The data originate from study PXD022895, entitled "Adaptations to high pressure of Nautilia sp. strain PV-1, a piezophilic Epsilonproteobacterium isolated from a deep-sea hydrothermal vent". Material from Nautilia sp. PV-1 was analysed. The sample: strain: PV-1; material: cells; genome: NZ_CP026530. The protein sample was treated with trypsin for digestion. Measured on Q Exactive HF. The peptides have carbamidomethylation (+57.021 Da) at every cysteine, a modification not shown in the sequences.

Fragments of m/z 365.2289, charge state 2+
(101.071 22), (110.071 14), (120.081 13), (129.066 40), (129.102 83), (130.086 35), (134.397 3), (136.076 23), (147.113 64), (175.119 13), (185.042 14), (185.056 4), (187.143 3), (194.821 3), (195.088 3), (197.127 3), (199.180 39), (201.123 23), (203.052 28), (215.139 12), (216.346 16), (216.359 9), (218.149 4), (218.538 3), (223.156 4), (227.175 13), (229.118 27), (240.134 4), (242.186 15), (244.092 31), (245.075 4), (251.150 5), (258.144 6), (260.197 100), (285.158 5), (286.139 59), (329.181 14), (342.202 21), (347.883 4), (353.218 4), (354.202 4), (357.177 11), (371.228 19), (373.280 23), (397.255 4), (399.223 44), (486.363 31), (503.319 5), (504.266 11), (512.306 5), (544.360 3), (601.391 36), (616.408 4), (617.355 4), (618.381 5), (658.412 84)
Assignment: AGDIILK
Probability: 0.99
Formula: C33H60N8O10
Theoretical neutral mass: 728.4432 Da
Explained intensity: 75%
Cleavages seen: 6 of 6
Protein: Tail-specific protease (NAMH_0652, B9L8V6)
Location: 116-122
Observed mass: 728.443 Da
Peaks accounted for:
y2	260.197
y6	658.412
y1-H2O	129.102
y1	147.113
GDI internal	286.139
GDII internal	399.223
b2	129.066
II-CO internal	199.180
y5	601.391
y1-NH3	130.086
b3	244.092
y4	486.363
DI internal	229.118
DI-CO internal	201.123
y3	373.280
a2	101.071
DII internal	342.202
y2-H2O	242.186
a4	329.181
II internal	227.175
b4	357.177